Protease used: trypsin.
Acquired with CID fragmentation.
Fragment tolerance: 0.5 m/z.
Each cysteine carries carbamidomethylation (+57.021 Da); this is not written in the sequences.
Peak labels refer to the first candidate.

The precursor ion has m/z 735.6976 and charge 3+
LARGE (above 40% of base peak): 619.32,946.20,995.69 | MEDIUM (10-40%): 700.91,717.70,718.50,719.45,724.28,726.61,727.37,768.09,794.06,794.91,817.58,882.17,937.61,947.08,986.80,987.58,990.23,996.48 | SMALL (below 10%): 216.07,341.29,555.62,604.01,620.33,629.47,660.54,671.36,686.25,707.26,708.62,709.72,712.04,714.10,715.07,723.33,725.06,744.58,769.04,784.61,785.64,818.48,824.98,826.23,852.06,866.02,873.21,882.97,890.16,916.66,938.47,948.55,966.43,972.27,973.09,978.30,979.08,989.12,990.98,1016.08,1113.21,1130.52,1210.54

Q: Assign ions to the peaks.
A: 619.32 y5, 718.50 y6 +V, 604.01 y10++, 660.54 y11++ +I, 717.70 y12++ +N, 768.09 y13++ +T, 817.58 y14++ +V, 882.17 y15++ +E, 946.20 y16++ +Q, 995.69 y17++ +V, 216.07 b2 +SQ, 671.36 b6, 1130.52 b10, 794.06 b14++, 1016.08 b18++, 620.33 y5 isotope, 719.45 y6 isotope

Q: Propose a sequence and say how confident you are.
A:
  SQVQEVTNIMKDNVDEISR: 0.99

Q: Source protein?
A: Vesicle-associated membrane protein 7A (CGI_10027716, K1Q3E8), residues 429 to 447 (other genes whose proteins hold it: 5).